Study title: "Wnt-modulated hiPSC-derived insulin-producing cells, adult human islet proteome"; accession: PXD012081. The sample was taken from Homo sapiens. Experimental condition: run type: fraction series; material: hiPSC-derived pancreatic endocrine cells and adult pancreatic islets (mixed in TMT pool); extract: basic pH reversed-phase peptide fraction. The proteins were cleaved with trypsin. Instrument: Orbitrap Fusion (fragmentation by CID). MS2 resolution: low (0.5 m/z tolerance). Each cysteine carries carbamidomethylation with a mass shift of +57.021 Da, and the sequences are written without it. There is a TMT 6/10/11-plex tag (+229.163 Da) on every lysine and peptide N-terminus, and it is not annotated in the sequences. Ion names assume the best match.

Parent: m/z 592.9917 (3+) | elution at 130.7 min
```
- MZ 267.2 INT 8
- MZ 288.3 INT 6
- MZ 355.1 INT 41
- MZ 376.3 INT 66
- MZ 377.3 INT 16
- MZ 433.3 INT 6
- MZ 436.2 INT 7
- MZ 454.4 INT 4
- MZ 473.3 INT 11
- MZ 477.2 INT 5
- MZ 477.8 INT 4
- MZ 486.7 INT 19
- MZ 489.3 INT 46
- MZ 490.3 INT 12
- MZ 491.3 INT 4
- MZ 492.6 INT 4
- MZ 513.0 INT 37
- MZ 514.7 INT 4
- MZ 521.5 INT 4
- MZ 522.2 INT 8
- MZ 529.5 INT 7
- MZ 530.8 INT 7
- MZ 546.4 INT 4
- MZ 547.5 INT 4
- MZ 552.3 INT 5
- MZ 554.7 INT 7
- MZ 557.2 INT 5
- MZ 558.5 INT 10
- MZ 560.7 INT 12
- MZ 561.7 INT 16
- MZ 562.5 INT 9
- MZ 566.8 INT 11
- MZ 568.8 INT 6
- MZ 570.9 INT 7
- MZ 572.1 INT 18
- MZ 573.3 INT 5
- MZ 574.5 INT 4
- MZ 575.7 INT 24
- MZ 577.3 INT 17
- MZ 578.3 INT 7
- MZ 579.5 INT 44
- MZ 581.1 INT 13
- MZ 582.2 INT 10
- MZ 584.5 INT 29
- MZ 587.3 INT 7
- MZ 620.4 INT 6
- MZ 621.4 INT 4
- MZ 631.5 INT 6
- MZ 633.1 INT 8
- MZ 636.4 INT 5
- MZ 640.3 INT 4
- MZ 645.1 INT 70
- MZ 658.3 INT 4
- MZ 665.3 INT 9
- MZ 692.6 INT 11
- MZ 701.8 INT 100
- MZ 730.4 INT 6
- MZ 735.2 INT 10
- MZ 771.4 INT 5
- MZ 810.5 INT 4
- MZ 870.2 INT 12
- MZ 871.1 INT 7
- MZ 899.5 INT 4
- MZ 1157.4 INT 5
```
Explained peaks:
- y1+, 376.3
- y2+, 489.3
- y3+, 620.4
- y4+, 735.2
- y8++, 577.3
- b5+, 771.4
- b6+, 870.2
- b7++, 486.7
- b8++, 522.2
- b9+, 1157.4
- b9++, 579.5
- b10++, 645.1
- b11++, 701.8
- y11++ or b11-H2O++, 692.6
- y1+ isotope, 377.3
- y2+ isotope, 490.3
- b6+ isotope, 871.1
Ranking: {"YSSGFVTADMIK": "99%"}
Modified residues: only the fixed ones; Chemical formula: C75[13C]8H131N15[15N]2O23S; Calculated mass: 1775.9534 Da; Explained intensity: 52%; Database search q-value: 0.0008; Source protein: NADH-cytochrome b5 reductase 2 (CYB5R2, Q6BCY4); Position in protein: 223-234; Protein's organism: Homo sapiens; Measured neutral mass: 1775.953 Da; Stretches of unproven order: Y1-G4